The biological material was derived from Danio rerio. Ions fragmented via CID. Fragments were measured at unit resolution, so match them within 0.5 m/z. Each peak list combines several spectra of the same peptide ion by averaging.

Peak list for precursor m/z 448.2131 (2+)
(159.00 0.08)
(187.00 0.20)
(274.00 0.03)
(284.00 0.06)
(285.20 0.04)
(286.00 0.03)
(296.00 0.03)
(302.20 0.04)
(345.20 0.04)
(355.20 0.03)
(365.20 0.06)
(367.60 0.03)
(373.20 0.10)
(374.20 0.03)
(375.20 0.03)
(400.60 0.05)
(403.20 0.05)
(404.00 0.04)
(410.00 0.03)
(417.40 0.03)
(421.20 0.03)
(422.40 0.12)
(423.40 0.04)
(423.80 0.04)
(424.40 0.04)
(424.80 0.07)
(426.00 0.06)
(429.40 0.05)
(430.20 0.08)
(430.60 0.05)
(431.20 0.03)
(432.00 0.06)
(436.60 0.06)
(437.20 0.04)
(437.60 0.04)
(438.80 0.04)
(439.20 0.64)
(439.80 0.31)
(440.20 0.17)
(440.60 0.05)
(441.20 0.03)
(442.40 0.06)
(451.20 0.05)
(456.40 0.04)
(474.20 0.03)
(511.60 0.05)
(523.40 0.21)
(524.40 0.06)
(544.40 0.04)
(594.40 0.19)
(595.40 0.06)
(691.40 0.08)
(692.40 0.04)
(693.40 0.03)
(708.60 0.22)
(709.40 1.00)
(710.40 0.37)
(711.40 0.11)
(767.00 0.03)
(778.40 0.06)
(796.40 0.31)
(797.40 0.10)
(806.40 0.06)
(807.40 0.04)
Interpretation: VSDATGSMK (confidence 0.99)
Molecular formula: C35H62N10O15S
Monoisotopic mass: 894.4117 Da
Matched intensity: 56%
Cleavages seen: 6 of 8
Peaks accounted for:
b3+ 302.20
a4+ 345.20
y3+ 365.20
b4+ 373.20
b4+ M+1 374.20
y4+ 422.40
y4+ M+1 423.40
precursor-H2O++ 439.20
b5+ 474.20
y5+ 523.40
y5+ M+1 524.40
y6+ 594.40
y6+ M+1 595.40
y7-H2O+ 691.40
y7+ 709.40
y7+ M+1 710.40
y8-H2O+ 778.40
y8+ 796.40
y8+ M+1 797.40